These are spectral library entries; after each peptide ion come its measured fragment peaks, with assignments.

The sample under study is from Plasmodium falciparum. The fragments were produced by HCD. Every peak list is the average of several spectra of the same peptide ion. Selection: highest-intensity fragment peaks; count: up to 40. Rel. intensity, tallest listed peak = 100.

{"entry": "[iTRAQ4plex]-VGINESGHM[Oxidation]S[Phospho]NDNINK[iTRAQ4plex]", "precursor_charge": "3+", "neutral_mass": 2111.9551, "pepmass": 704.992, "peakList": [[110.071, 16, "immonium H"], [145.107, 17, "whole tag"], [291.214, 33, "y1"], [386.286, 22, "a3"], [405.257, 54, "y2"], [414.281, 13, "b3"], [455.745, 33], [469.743, 22, "b8^2"], [511.259, 11], [518.340, 28, "y3"], [528.325, 31, "b4"], [543.261, 24, "b9^2"], [577.767, 14, "b10-98^2"], [632.382, 42, "y4"], [644.996, 21], [645.661, 20], [650.667, 17], [650.998, 100], [657.361, 23, "b5"], [660.309, 10], [666.328, 17], [666.657, 29], [672.331, 100, "prec-98^3"], [673.322, 14], [677.985, 21], [683.657, 58, "prec-64^3"], [692.308, 10, "b12-98^2"], [699.317, 30, "prec-17^3"], [747.408, 16, "y5"], [801.422, 36, "b7"], [930.472, 16, "y7-98"], [935.931, 11], [938.474, 12, "b8"], [1013.513, 11]]}
Posterior probability: 0.99

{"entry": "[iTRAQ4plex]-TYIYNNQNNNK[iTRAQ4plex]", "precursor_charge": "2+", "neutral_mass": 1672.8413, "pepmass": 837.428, "peakList": [[110.072, 46], [129.103, 20], [136.062, 32], [136.076, 29, "immonium Y"], [145.109, 63, "whole tag"], [152.057, 16], [184.073, 14], [212.068, 25], [216.099, 16], [218.163, 38, "a1"], [226.084, 13], [228.183, 22], [229.094, 35, "int. NN"], [230.079, 18], [246.158, 51, "b1"], [259.154, 17], [291.216, 97, "y1"], [381.228, 14, "a2"], [405.260, 53, "y2"], [409.222, 100, "b2"], [420.260, 12], [494.312, 41, "a3"], [519.304, 33, "y3"], [522.307, 70, "b3"], [616.320, 12, "y4-17"], [633.348, 35, "y4"], [685.373, 14, "b4"], [718.317, 24], [744.380, 14, "y5-17"], [761.412, 14, "y5"], [789.353, 37], [799.415, 12, "b5"], [828.921, 20, "prec-17^2"], [875.452, 24, "y6"], [972.468, 22, "y7-17"], [989.497, 36, "y7"], [1118.495, 12], [1135.529, 30, "y8-17"], [1152.557, 47, "y8"], [1529.755, 13]]}
Posterior probability: 0.99

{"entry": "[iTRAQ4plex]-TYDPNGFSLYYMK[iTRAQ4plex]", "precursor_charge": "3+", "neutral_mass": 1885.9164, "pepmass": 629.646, "peakList": [[110.072, 46], [136.076, 84, "immonium Y"], [145.108, 20, "whole tag"], [163.087, 25], [173.129, 12, "int. SL-28"], [175.120, 9], [183.150, 8], [191.082, 33], [201.124, 14, "int. SL"], [212.104, 11, "int. PN"], [228.183, 7], [229.119, 9], [237.135, 7], [246.158, 10, "b1"], [253.094, 23], [274.120, 8], [291.216, 100, "y1"], [299.140, 13], [320.125, 26], [334.188, 9], [346.186, 8], [352.163, 8], [371.173, 11], [374.218, 7], [380.272, 16], [407.722, 7], [409.223, 7, "b2"], [422.258, 61, "y2"], [422.744, 12], [475.230, 45], [524.250, 90, "b3"], [568.324, 32], [572.283, 9], [585.322, 32, "y3"], [685.367, 13], [748.384, 14, "y4"], [792.369, 12, "b6"], [825.461, 7], [913.480, 7], [1008.459, 7, "b8-18"]]}
Posterior probability: 0.99

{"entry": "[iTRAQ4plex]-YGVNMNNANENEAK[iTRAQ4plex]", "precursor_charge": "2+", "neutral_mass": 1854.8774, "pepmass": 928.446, "peakList": [[110.072, 33], [145.108, 56, "whole tag"], [145.114, 11], [163.119, 6], [228.183, 16], [229.094, 14, "int. NN"], [244.093, 10, "int. NE"], [280.178, 12, "a1"], [291.215, 100, "y1"], [308.173, 26, "b1"], [362.253, 74, "y2"], [365.194, 25, "b2"], [436.268, 60, "a3"], [464.263, 52, "b3"], [473.286, 16, "y3-18"], [491.296, 20, "y3"], [550.312, 7, "a4"], [578.307, 83, "b4"], [588.314, 6, "y4-17"], [605.339, 35, "y4"], [681.351, 9, "a5"], [709.347, 22, "b5"], [716.371, 11, "y5-18"], [734.382, 25, "y5"], [823.391, 21, "b6"], [831.397, 7, "y6-17"], [848.425, 26, "y6"], [919.459, 25, "y7"], [919.936, 28, "prec-17^2"], [937.434, 16, "b7"], [1008.471, 12, "b8"], [1016.477, 8, "y8-17"], [1033.506, 18, "y8"], [1123.504, 7], [1130.520, 9, "y9-17"], [1147.547, 16, "y9"], [1278.591, 9, "y10"], [1375.605, 7, "y11-17"], [1392.631, 12, "y11"], [1548.711, 8, "y13"]]}
Posterior probability: 0.99

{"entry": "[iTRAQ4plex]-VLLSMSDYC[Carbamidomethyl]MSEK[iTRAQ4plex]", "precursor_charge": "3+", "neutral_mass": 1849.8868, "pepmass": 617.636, "peakList": [[110.072, 34], [127.087, 21], [129.103, 14], [133.044, 31, "immonium C(cam)"], [136.076, 100, "immonium Y"], [143.119, 6], [145.109, 30, "whole tag"], [166.062, 8], [171.077, 4], [175.120, 6], [181.098, 9], [183.150, 7], [185.093, 8], [191.086, 4, "int. SM-28"], [203.068, 4, "int. SD"], [211.145, 4], [212.105, 5], [216.081, 12], [216.183, 7, "a1"], [219.081, 4, "int. SM"], [228.184, 6], [244.179, 20, "b1"], [251.104, 6], [264.085, 5, "int. C[Carbamidomethyl]M-28"], [291.217, 84, "y1"], [292.080, 4, "int. C[Carbamidomethyl]M"], [357.264, 22, "b2"], [402.250, 13, "y2-18"], [404.302, 4], [420.261, 23, "y2"], [442.354, 7, "a3"], [470.350, 25, "b3"], [507.294, 51, "y3"], [539.372, 22, "b4-18"], [557.382, 20, "b4"], [638.335, 26, "y4"], [670.414, 7, "b5-18"], [798.367, 10, "y5"], [872.474, 4, "b7-18"], [890.484, 23, "b7"]]}
Posterior probability: 0.99